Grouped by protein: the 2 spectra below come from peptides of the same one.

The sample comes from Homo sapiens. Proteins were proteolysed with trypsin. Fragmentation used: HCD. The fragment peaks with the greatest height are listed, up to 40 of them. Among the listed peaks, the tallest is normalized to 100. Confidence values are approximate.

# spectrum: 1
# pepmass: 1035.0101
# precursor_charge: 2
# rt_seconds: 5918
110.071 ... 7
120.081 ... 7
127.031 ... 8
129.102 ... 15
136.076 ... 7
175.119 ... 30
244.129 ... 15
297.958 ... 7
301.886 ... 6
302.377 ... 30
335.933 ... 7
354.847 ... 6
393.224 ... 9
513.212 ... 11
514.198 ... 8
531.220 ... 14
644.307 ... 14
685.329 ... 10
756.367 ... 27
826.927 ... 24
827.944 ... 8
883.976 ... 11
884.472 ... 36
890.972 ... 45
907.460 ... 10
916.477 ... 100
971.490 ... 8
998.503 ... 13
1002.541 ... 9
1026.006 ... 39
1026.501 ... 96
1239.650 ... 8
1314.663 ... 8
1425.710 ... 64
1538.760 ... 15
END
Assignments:
- imm F, 120.081
- imm Y, 136.076
- y1, 175.119
- int DK, 244.129
- y3, 393.224
- b4-18, 513.212
- b4-17, 514.198
- b4, 531.220
- b5, 644.307
- y5, 685.329
- y6, 756.367
- y14(2+), 826.927
- y7, 884.472
- y15(2+), 890.972
- y8, 998.503
- precursor-18(2+), 1026.006
- precursor-17(2+), 1026.501
- y10, 1239.650
- y12, 1425.710
Plausible peptides: {"[Acetyl]-MDKNIGEQLNKAYEAFR": "99%"}

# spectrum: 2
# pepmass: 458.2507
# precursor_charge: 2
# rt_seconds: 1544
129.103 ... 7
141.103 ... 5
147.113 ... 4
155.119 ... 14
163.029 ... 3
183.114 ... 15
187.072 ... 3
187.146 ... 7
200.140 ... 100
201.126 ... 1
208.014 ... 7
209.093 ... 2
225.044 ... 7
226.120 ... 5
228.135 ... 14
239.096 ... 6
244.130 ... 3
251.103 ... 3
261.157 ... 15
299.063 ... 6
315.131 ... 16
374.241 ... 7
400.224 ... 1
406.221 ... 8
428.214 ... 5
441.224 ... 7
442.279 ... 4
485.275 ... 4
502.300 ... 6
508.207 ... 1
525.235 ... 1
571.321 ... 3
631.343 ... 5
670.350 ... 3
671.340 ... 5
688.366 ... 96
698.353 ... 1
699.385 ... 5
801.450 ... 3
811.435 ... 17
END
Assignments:
- y1-18, 129.103
- y1, 147.113
- int GE, 187.072
- a2, 200.140
- b2, 228.135
- y2-17, 244.130
- y2, 261.157
- int GEQ, 315.131
- y3, 374.241
- int IGEQ, 428.214
- y4-17, 485.275
- y4, 502.300
- b5-17, 525.235
- y5, 631.343
- y6-18, 670.350
- y6-17, 671.340
- y6, 688.366
- y7, 801.450
Plausible peptides: {"NIGEQLNK": "99%"}

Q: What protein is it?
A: TRAF family member-associated NF-kappa-B activator (TANK, Q92844).

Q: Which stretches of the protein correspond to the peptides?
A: MDKNIGEQLNKAYEAFR (1-17), NIGEQLNK (4-11).

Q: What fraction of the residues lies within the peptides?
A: Covered residues: 17/425 (4%).